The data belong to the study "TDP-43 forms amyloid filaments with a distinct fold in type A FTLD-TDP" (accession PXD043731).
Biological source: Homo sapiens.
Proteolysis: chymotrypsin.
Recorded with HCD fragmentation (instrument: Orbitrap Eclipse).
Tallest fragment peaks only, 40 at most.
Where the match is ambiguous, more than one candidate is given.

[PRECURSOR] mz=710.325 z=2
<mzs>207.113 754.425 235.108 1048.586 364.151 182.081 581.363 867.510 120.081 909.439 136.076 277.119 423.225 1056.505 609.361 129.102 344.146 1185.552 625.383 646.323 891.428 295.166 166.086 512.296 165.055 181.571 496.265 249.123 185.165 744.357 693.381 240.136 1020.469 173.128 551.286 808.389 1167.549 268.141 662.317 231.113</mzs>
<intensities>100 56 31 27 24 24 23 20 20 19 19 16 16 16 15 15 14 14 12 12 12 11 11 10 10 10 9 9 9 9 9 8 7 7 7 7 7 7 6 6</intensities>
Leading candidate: SFEFTEQQKEF
Reliability: 99%
Alternatives: none in contention
Modified residues: none | Formula: C65H90N14O22 | Intensity explained: 48% | Cleavages seen: 7 of 10 | Measured neutral mass: 1418.635 Da | Residues whose order the peaks leave open: S1-F2, E6-Q7, K9-E10
Identified fragments: 207.113: a2; 235.108: b2; 364.151: b3; 120.081: Imm-F; 909.439: y7; 277.119: y2-H2O; 423.225: y3; 1056.505: y8; 1185.552: y9; 891.428: y7-H2O; 166.086: y1; 249.123: int(FT); 551.286: y4; 808.389: y6; 1167.549: y9-H2O; 662.317: y5-NH3; 231.113: int(FT-H2O)